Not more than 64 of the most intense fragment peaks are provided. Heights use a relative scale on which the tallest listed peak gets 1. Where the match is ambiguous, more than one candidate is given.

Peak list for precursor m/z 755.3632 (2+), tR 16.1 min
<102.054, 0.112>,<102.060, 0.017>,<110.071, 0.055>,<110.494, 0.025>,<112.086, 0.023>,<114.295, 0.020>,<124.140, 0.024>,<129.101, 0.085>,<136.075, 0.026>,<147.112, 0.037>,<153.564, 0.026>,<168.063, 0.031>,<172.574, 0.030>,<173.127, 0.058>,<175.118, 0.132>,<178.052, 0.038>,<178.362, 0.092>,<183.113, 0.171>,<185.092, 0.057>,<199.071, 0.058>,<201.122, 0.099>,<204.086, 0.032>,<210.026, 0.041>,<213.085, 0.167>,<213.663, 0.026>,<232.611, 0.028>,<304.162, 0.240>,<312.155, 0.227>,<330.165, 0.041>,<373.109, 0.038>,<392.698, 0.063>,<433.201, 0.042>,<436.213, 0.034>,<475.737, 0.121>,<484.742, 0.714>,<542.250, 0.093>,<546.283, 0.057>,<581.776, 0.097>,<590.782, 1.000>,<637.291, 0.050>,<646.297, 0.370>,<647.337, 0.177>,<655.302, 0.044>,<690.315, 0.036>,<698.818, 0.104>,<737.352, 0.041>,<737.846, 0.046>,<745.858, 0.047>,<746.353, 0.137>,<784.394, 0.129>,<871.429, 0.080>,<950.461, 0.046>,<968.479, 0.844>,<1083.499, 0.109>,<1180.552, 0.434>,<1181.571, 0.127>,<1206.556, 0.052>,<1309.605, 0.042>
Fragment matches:
m/z 175.118: y1
m/z 304.162: y2
m/z 433.201: y3
m/z 546.283: y4
m/z 647.337: y5
m/z 784.394: y6
m/z 392.698: y6++
m/z 871.429: y7
m/z 436.213: y7++
m/z 968.479: y8
m/z 484.742: y8++
m/z 1083.499: y9
m/z 1180.552: y10
m/z 590.782: y10++
m/z 1309.605: y11
m/z 655.302: y11++
m/z 698.818: y12++
m/z 201.122: b2
m/z 330.165: b3
m/z 542.250: b5
m/z 1206.556: b11
m/z 950.461: y8-H2O
m/z 475.737: y8-H2O++
m/z 581.776: y10-H2O++
m/z 646.297: y11-H2O++
m/z 690.315: y12-NH3++
m/z 183.113: b2-H2O
m/z 312.155: b3-H2O
m/z 173.127: a2
m/z 746.353: parent-H2O++
m/z 185.092: int PS
m/z 213.085: int PD
m/z 102.054: imm. E
m/z 110.071: imm. H
m/z 112.086: imm. R-NH3
Match: LSEPDPSHTLEER
Reliability: 0.99
Modified residues: none
Calculated monoisotopic mass: 1508.7107 Da
Precursor mass error: +0.8 ppm
Matched intensity: 86%
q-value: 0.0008
Organism: Homo sapiens
Precursor neutral mass: 1508.712 Da
Order taken from the database: none

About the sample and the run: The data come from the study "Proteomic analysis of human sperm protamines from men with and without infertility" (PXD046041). Species of origin: Homo sapiens. Conditions of this sample: material: sperm; extract: acid-extracted protamines, gel bands of protamine 1 and 2. The peptides come from proteins digested with trypsin. Run on Orbitrap Fusion Lumos.